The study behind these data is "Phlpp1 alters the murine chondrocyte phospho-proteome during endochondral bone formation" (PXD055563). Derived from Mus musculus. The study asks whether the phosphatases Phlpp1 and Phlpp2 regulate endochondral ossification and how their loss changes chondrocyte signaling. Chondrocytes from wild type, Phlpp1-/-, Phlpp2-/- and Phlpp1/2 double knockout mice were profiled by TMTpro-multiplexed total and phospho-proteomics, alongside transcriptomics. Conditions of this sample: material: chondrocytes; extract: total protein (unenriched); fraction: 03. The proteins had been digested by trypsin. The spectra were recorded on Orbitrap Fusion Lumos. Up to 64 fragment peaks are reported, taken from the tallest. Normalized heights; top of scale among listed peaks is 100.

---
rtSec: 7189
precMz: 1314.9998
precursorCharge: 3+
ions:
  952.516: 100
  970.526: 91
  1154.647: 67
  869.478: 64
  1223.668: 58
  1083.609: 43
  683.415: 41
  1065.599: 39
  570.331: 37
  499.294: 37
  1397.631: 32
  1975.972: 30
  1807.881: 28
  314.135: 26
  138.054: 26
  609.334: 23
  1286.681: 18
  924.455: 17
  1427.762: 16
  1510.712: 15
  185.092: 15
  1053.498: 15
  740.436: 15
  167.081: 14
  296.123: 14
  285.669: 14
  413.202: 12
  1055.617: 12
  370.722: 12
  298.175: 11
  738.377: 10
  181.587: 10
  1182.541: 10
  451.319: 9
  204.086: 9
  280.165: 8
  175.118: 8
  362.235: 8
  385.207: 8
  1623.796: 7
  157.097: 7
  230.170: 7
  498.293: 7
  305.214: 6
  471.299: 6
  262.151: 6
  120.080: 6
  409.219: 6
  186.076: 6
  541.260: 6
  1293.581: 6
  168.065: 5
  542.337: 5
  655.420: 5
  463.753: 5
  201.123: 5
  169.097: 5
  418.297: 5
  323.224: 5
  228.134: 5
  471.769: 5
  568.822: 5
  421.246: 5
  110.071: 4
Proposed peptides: {"(tmtpro)-GHALGETLAC(cam)LPSEVQPAPSLLSQEEWESLFSR": "almost certain"}
Modifications: a TMTpro tag on the N-terminus and carbamidomethylation on C10; Theoretical neutral mass: 3941.9794 Da; Error: -0.5 ppm; Matched intensity: 84%; Bonds covered: 23 of 32; Protein: Fatty acid synthase (Fasn, P19096); Position in protein: 1345-1377; Neutral mass: 3941.978 Da; Residues the ladder does not order: C10-L11, P12-Q16, P17-A18, P19-S20, S23-Q24, S29-L30
Fragment assignments: {"110.071": "imm H", "120.080": "imm F", "157.097": "internal-PS-CO", "167.081": "internal-PS-H2O", "169.097": "internal-PA", "175.118": "y1", "185.092": "internal-PS", "201.123": "internal-SL", "228.134": "internal-VQ", "262.151": "y2", "280.165": "internal-LPS-H2O", "285.669": "b3 2+", "296.123": "internal-PSE-H2O", "298.175": "internal-LPS", "305.214": "whole tag", "314.135": "internal-PSE", "362.235": "b1", "370.722": "b5 2+", "409.219": "y3", "413.202": "internal-PSEV", "471.299": "a2", "498.293": "internal-PSLLS", "499.294": "b2", "541.260": "internal-PSEVQ", "542.337": "a3", "568.822": "b9-H2O 2+", "570.331": "b3", "609.334": "y5", "655.420": "a4", "683.415": "b4", "738.377": "y6", "740.436": "b5", "869.478": "b6", "924.455": "y7", "952.516": "b7-H2O", "970.526": "b7", "1053.498": "y8", "1055.617": "a8", "1065.599": "b8-H2O", "1083.609": "b8", "1154.647": "b9", "1182.541": "y9", "1293.581": "y10-NH3", "1397.631": "y11", "1427.762": "b11", "1510.712": "y12", "1623.796": "y13", "1807.881": "y15", "1975.972": "y17"}